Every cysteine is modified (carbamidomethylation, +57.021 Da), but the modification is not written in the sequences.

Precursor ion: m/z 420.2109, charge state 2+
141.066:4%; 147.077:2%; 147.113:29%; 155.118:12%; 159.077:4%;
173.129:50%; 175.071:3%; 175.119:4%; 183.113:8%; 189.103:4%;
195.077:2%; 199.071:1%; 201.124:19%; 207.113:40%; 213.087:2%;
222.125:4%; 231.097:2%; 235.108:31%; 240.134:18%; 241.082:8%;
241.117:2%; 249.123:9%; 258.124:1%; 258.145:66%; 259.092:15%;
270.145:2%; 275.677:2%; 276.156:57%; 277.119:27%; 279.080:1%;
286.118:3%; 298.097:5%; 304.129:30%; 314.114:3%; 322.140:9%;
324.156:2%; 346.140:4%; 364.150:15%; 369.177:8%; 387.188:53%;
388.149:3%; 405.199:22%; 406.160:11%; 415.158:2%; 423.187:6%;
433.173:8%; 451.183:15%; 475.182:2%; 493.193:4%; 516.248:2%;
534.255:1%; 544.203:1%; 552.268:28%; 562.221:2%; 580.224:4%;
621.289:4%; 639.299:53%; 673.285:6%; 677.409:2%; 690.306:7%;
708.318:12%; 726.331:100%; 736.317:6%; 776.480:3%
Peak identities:
* 726.331 = y6
* 258.145 = y2-18
* 276.156 = y2
* 639.299 = y5
* 387.188 = y3-18
* 173.129 = a2
* 207.113 = internal SF-28
* 235.108 = internal SF
* 304.129 = internal SSF-18
* 147.113 = y1
* 552.268 = y4
* 277.119 = internal FE
* 405.199 = y3
* 201.124 = b2
* 259.092 = internal EE
* 451.183 = internal SSFE
* 364.150 = internal SFE
* 708.318 = y6-18
* 406.160 = internal FEE
* 249.123 = internal FE-28
* 322.140 = internal SSF
* 183.113 = b2-18
* 241.082 = internal EE-18
* 346.140 = internal SFE-18
* 493.193 = internal SFEE
* 621.289 = y5-18
* 175.071 = internal SS
* 388.149 = internal FEE-18
* 270.145 = b3-18
* 147.077 = internal SS-28
* 231.097 = internal EE-28
* 534.255 = y4-18
Peptide matches:
1) LSSFEEK	99%
Precursor error: -0.0 ppm
Intensity explained: 85%
Bond coverage: 6 of 6
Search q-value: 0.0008
Neutral mass: 838.407 Da
Stretches of unproven order: none

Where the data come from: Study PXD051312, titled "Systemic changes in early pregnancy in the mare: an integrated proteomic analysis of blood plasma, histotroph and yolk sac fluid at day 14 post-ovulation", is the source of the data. The sample was sourced from Equus caballus. The digest was prepared with trypsin. Ion dissociation was performed by HCD.